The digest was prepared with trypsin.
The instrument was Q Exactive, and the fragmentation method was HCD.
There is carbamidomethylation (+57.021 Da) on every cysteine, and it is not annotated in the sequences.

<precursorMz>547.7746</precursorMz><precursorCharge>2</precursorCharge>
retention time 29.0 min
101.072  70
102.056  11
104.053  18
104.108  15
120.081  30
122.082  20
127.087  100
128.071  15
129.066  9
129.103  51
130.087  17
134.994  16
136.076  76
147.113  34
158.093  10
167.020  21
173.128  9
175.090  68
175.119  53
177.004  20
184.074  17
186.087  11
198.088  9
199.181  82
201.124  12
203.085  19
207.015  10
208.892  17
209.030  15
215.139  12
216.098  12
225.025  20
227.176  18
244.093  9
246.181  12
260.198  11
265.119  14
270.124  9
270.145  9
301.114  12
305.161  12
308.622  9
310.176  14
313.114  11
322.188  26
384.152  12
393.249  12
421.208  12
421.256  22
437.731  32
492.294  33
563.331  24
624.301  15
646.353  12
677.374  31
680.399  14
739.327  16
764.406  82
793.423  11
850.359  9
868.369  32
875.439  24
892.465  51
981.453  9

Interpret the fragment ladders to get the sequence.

Precursor m/z 547.7746, charge 2+, neutral mass 1093.535 Da.

The y-ion series, read from the C-terminus, with a start of 19.018 (water plus a proton):
y1 175.119: +156.101 = R
y2 322.188: +147.069 = F
y3 421.256: +99.068 = V
y4 492.294: +71.038 = A
y5 563.331: +71.037 = A
y6 677.374: +114.043 = N
y7 764.406: +87.032 = S
y8 892.465: +128.059 = Q
Mass difference, last y ion to MH+: 202.08 = a gap, perhaps A + M, or D + S, or T + T

What the steps support is [202.08 Da]QSNAAVFR; they leave the rest open.

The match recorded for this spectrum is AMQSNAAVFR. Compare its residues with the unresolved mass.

- AM: calculated 202.078, observed 202.08
Peptide mass: 1093.534 Da (calculated).

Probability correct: 99%
Labelled peaks: 175.119 = y1 | 322.188 = y2 | 421.256 = y3 | 492.294 = y4 | 563.331 = y5 | 677.374 = y6 | 764.406 = y7 | 892.465 = y8 | 203.085 = b2 | 158.093 = y1-NH3 | 305.161 = y2-NH3 | 875.439 = y8-NH3 | 437.731 = y8-H2O++ | 175.090 = a2 | 101.072 = Imm-Q | 104.053 = Imm-M | 120.081 = Imm-F